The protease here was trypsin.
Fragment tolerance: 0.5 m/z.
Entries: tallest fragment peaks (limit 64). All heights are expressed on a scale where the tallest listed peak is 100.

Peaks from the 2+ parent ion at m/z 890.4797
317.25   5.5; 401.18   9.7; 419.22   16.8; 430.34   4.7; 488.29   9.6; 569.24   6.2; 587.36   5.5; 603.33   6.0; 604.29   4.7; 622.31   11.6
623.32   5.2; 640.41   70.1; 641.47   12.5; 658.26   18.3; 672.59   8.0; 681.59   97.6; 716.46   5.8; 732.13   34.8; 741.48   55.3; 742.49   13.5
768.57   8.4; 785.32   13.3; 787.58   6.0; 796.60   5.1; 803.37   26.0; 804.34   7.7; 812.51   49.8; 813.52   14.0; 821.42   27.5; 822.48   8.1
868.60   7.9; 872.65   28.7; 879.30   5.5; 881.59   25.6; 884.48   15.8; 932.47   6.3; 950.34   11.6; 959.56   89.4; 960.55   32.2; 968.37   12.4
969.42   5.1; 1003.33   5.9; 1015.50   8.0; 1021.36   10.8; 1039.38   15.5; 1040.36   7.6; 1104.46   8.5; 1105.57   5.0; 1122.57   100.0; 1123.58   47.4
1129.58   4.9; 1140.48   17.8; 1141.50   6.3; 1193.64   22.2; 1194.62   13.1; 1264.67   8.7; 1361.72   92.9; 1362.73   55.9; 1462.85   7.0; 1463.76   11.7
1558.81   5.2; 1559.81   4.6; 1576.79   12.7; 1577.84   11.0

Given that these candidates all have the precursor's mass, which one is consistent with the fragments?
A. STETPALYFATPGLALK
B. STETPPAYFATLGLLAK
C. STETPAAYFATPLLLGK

C fits best.

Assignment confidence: 99%
Annotated peaks: 1122.57 is y(10), 681.59 is y(13) 2+, 1361.72 is y(13), 959.56 is y(9), 640.41 is y(6), 1362.73 is y(13) isotope, 741.48 is y(7), 812.51 is y(8), 1123.58 is y(10) isotope, 732.13 is y(14) 2+, 960.55 is y(9) isotope, 821.42 is b(8), 803.37 is b(8)-H2O, 881.59 is precursor-H2O 2+, 1193.64 is y(11), 658.26 is b(7), 1140.48 is b(11), 419.22 is b(4), 1039.38 is b(10), 813.52 is y(8) isotope, 742.49 is y(7) isotope, 1194.62 is y(11) isotope, 1576.79 is b(15), 641.47 is y(6) isotope, 968.37 is b(9), 1463.76 is b(14), 950.34 is b(9)-H2O, 622.31 is y(6)-H2O, 1577.84 is b(15) isotope, 1021.36 is b(10)-H2O, 401.18 is b(4)-H2O, 488.29 is a(5), 1264.67 is y(12), 822.48 is b(8) isotope, 672.59 is y(13)-H2O 2+, 1040.36 is b(10) isotope, 1462.85 is y(14), 1141.50 is b(11) isotope, 569.24 is b(6)-H2O, 787.58 is y(15)-H2O 2+, 317.25 is y(3), 587.36 is b(6), 1558.81 is b(15)-H2O, 969.42 is b(9) isotope, 796.60 is y(15) 2+, 430.34 is y(4)